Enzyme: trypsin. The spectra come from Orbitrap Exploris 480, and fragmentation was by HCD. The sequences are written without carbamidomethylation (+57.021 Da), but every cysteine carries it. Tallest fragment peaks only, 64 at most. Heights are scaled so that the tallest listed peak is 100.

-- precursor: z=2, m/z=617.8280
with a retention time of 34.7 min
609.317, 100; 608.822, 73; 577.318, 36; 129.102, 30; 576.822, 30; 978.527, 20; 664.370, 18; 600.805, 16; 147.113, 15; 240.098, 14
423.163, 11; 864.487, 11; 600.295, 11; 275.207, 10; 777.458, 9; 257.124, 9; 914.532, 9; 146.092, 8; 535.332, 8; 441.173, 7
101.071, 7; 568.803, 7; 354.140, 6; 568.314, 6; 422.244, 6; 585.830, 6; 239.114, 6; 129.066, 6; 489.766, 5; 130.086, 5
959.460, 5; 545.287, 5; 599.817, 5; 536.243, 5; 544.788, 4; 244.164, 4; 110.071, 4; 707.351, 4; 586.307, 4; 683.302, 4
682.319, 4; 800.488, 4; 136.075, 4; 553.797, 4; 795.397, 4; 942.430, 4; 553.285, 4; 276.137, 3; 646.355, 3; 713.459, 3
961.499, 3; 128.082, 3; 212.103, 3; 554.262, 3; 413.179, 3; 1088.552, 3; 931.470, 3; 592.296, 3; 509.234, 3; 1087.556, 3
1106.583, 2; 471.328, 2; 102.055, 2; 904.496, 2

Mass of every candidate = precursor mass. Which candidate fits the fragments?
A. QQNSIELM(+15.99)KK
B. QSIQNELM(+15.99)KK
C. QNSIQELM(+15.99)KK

Chosen: A (QQNSIELM(+15.99)KK). The number of matched b and y ions is 12 for A, 8 for B and 8 for C.

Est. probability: 99%
Interpreted peaks: 101.071 a1; 102.055 imm E; 129.102 y1-H2O; 130.086 y1-NH3; 147.113 y1; 239.114 b2-H2O; 240.098 b2-NH3; 257.124 b2; 275.207 y2; 276.137 internal M(+15.99)K; 354.140 b3-NH3; 422.244 y3; 441.173 b4-NH3; 471.328 y4-CH4SO; 489.766 y8^2; 535.332 y4; 544.788 y9-H2O^2; 545.287 y9-NH3^2; 553.797 y9^2; 554.262 b5-NH3; 585.830 precursor-CH4SO^2; 608.822 precursor-H2O^2; 609.317 precursor-NH3^2; 646.355 y5-H2O; 664.370 y5; 682.319 b6-H2O; 683.302 b6-NH3; 713.459 y6-CH4SO; 777.458 y6; 795.397 b7-H2O; 800.488 y7-CH4SO; 864.487 y7; 914.532 y8-CH4SO; 942.430 b8-H2O; 961.499 y8-NH3; 978.527 y8; 1106.583 y9